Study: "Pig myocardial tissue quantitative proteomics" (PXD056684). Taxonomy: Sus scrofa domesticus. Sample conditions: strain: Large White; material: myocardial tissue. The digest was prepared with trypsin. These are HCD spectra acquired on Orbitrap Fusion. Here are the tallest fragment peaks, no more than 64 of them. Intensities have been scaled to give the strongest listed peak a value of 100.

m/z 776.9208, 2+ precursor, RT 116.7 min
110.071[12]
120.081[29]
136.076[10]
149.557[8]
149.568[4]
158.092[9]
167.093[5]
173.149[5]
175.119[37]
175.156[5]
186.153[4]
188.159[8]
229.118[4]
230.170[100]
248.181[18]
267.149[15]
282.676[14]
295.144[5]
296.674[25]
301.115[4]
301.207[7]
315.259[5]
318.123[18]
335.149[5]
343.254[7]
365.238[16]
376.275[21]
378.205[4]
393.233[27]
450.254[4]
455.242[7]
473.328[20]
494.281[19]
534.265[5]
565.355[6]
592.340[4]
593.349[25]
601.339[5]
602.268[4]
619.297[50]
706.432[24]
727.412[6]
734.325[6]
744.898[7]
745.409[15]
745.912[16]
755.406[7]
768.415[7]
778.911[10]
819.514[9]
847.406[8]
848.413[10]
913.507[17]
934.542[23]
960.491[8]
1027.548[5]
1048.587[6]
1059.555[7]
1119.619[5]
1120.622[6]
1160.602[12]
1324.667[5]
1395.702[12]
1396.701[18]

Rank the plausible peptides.
[TMT6plex]-YTVILDNAVC[Carbamidomethyl]R (prob. 0.99)

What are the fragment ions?
136.076: immonium Y
158.092: y1-NH3
175.119: y1
229.118: internal-LD
230.170: whole tag
301.115: internal-DNA
318.123: y2-NH3
335.149: y2
365.238: a1
393.233: b1
494.281: b2
565.355: a3
593.349: b3
602.268: y5-NH3
619.297: y5
706.432: b4
734.325: y6
819.514: b5
847.406: y7
934.542: b6
960.491: y8
1048.587: b7
1059.555: y9
1119.619: b8
1120.622: b8 isotope
1160.602: y10

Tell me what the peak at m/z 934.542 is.
That's b6 at m/z 934.542, in other words the first 6 residues (YTVILD), charge 1+.

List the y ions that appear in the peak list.
y1, y2, y5, y6, y7, y8, y9 and y10.

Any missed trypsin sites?
Count: 0.

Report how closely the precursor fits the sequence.
Error -0.7 ppm vs. calculated m/z 776.9214.